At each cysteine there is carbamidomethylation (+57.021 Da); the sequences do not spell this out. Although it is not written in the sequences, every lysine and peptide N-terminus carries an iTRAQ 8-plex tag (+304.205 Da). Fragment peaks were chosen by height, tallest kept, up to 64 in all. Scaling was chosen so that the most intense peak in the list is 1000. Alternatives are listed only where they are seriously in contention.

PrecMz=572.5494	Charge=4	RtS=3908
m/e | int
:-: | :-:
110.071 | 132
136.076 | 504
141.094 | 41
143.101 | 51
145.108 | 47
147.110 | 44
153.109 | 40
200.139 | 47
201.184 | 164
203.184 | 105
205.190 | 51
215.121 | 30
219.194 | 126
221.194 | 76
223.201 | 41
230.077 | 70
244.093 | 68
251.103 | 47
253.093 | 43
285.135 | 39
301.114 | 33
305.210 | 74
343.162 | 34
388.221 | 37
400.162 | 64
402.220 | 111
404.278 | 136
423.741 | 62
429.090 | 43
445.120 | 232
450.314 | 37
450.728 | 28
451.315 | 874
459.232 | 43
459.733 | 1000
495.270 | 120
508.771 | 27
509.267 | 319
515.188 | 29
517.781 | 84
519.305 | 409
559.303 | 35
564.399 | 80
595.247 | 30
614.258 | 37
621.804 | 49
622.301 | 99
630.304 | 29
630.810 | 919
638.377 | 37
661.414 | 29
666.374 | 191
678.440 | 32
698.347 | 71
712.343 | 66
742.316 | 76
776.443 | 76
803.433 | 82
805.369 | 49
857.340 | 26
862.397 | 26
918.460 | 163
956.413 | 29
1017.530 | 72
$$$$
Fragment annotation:
y1 451.32
y2 564.40
y3 678.44
b1 404.28
b2 519.31
b3 666.37
b4 803.43
b4²⁺ 402.22
b5 918.46
b5²⁺ 459.73
b6 1017.53
b6²⁺ 509.27
b8²⁺ 630.81
b9²⁺ 712.34
b11²⁺ 805.37
b12²⁺ 862.40
y3-NH3 661.41
y4-NH3 776.44
b5-H2O²⁺ 450.73
b8-H2O²⁺ 621.80
b8-NH3²⁺ 622.30
a3 638.38
internal-DN 230.08
internal-QD 244.09
internal-HD 253.09
internal-FH 285.14
internal-ADN 301.11
internal-DVQ 343.16
internal-DFH 400.16
internal-DFHD 515.19
imm H 110.07
imm Y 136.08
cleaved tag 305.21
Top candidate: VDFHDVQDYADNIK
Confidence: 99%
Other possibilities: none found
Calculated mass: 2286.1742 Da
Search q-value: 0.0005
Neutral mass: 2286.168 Da
Order taken from the database: Q7-D8, A10-D11

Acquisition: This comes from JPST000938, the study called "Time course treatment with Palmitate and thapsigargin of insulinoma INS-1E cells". The sample was obtained from Rattus rattus. Experimental condition: material: INS-1E insulinoma cells; strain: INS-1E. Proteins were subjected to digestion with trypsin. Which instrument and fragmentation? LTQ Orbitrap Velos and HCD.